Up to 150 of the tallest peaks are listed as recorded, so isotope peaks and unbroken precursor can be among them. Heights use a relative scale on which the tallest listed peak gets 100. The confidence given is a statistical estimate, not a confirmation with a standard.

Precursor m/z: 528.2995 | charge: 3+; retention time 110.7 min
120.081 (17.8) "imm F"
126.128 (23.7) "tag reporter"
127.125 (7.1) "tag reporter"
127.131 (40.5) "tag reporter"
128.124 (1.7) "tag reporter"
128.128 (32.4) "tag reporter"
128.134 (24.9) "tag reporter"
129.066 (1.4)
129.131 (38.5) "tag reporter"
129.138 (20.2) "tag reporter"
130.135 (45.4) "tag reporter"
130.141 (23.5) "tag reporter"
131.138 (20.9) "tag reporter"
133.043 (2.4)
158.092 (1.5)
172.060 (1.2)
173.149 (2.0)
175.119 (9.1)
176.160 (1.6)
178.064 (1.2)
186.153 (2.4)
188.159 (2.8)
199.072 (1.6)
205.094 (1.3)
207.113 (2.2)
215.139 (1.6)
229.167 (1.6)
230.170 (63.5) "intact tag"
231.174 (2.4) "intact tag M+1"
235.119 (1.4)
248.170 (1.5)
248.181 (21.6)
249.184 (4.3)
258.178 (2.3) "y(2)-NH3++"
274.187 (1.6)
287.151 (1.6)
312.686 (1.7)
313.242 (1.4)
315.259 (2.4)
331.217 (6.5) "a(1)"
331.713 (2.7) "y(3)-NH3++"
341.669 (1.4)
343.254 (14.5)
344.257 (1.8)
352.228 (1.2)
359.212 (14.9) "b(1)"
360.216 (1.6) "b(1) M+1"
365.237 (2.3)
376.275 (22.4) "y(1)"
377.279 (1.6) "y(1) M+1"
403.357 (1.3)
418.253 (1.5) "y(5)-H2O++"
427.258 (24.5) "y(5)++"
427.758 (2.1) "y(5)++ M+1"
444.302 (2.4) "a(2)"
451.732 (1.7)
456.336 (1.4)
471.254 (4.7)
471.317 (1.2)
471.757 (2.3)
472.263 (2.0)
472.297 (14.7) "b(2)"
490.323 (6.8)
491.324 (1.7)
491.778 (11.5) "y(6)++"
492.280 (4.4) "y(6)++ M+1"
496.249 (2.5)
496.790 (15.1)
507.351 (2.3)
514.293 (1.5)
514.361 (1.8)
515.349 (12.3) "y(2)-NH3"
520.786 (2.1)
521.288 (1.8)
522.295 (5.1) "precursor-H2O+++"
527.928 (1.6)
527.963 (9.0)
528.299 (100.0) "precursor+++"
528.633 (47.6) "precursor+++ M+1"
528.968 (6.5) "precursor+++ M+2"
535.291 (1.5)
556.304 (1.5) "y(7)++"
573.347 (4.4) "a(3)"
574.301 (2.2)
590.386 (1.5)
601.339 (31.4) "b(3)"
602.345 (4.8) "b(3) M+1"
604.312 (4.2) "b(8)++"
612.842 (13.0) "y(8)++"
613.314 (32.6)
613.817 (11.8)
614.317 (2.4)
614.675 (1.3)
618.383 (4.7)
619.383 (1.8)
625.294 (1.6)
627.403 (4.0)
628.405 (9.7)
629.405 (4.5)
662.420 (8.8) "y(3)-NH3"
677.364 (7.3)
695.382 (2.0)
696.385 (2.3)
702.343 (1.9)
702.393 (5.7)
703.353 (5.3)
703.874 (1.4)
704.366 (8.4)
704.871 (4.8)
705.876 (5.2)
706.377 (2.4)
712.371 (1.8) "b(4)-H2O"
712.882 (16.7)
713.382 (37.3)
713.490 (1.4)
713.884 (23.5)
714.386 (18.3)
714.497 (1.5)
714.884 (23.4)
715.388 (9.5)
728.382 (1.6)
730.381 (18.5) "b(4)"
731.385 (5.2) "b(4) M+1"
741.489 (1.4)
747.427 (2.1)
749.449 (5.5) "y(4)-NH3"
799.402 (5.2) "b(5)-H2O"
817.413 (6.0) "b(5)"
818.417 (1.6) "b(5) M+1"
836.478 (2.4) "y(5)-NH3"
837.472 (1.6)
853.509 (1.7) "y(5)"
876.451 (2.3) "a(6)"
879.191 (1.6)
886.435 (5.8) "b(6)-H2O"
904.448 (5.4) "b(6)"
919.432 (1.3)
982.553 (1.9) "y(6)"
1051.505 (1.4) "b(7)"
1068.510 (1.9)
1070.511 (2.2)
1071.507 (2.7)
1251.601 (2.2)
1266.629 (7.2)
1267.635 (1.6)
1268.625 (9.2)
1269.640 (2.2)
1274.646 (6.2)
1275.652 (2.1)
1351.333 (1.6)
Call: [TMT6plex]-ELEESSFRK[TMT6plex] (confidence 0.99)
Modifications: a TMT 6/10/11-plex tag on the N-terminus and a TMT 6/10/11-plex tag on K9 | Monoisotopic mass: 1581.8768 Da | Error: -0.1 ppm | Cleavages seen: 8 of 8 | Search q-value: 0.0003 | From protein: Insulin receptor (INSR, P06213) | Precursor neutral mass: 1581.877 Da | Order not shown by the fragments: none

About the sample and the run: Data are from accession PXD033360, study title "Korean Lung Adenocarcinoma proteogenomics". The origin of the sample is Homo sapiens. The sample: material: lung tissue; clinical group: never-smoker lung adenocarcinoma without EGFR or ALK alteration; extract: tryptic peptides, high-pH reversed-phase fraction, global proteome; fraction: 8. The digestion used trypsin. Fragment spectra were generated by HCD and measured on Q Exactive.